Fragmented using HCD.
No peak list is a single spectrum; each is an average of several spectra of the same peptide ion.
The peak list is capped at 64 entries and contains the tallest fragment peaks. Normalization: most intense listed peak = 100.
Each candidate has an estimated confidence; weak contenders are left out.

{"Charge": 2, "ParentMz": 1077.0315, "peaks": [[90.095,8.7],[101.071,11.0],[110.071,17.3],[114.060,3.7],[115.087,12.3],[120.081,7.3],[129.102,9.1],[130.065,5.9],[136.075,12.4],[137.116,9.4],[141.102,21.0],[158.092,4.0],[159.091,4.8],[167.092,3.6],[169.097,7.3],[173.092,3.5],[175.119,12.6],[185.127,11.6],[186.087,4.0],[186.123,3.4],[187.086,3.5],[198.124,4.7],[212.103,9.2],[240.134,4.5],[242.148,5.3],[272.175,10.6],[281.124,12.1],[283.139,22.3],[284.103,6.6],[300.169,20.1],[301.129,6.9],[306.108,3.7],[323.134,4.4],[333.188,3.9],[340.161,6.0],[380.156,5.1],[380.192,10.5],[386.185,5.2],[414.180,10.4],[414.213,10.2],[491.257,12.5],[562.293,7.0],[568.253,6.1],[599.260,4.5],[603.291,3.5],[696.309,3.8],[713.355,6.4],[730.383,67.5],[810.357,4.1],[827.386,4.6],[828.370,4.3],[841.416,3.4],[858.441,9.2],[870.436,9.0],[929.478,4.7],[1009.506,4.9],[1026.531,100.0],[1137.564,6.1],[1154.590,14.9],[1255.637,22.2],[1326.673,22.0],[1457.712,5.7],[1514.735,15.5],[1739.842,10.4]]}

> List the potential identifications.
LWNPQGMATQPAQPAAGTSAR (confidence 99%)

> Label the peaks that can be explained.
1026.531 → y11
730.383 → y8
283.139 → int PQG
1255.637 → y13
1326.673 → y14
141.102 → int PA-CO
300.169 → b2
1514.735 → y16
1154.590 → y12
175.119 → y1
491.257 → y5
101.071 → immonium Q
272.175 → a2
1739.842 → y18
414.180 → int PQGM
414.213 → b3
858.441 → y9
212.103 → int NP
169.097 → int PA
562.293 → y6
301.129 → int WN
713.355 → y8-NH3
1137.564 → y12-NH3
340.161 → int NPQ
1457.712 → y15
1009.506 → y11-NH3
159.091 → immonium W
929.478 → y10
827.386 → b7
240.134 → int PAA
810.357 → b7-NH3
158.092 → y1-NH3
186.087 → int QG
333.188 → y3
173.092 → int AT
841.416 → y9-NH3

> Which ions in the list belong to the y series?
y1, y3, y5, y6, y8, y9, y10, y11, y12, y13, y14, y15, y16 and y18.